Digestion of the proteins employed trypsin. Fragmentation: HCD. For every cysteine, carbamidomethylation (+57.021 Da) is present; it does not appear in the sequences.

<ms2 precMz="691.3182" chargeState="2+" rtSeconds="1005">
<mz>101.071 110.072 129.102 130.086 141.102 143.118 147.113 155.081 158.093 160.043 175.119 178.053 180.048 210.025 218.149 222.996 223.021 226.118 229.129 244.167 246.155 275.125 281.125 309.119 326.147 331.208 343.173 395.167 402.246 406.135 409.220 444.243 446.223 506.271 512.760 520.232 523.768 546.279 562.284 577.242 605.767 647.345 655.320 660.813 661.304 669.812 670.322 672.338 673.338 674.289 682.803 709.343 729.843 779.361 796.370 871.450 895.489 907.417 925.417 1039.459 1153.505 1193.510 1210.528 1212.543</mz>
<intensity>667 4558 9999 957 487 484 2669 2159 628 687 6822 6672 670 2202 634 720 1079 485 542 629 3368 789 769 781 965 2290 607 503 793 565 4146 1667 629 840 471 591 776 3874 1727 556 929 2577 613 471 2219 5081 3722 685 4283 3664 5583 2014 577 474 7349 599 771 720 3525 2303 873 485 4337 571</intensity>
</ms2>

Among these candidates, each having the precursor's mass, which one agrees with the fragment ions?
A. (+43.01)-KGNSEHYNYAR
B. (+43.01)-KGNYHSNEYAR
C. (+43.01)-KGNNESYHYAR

C, which is (+43.01)-KGNNESYHYAR. b and y ion matches: 10 for A, 10 for B and 14 for C.

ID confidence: 99%
Peak annotations: 796.370 -> y6, 175.119 -> y1, 682.803 -> prec-NH3^2, 110.072 -> immonium H, 1210.528 -> y10, 409.220 -> y3, 546.279 -> y4, 925.417 -> y7, 246.155 -> y2, 1039.459 -> y8, 709.343 -> y5, 326.147 -> b3-NH3, 605.767 -> y10^2, 1153.505 -> y9, 158.093 -> y1-NH3, 343.173 -> b3, 520.232 -> y8^2, 229.129 -> b2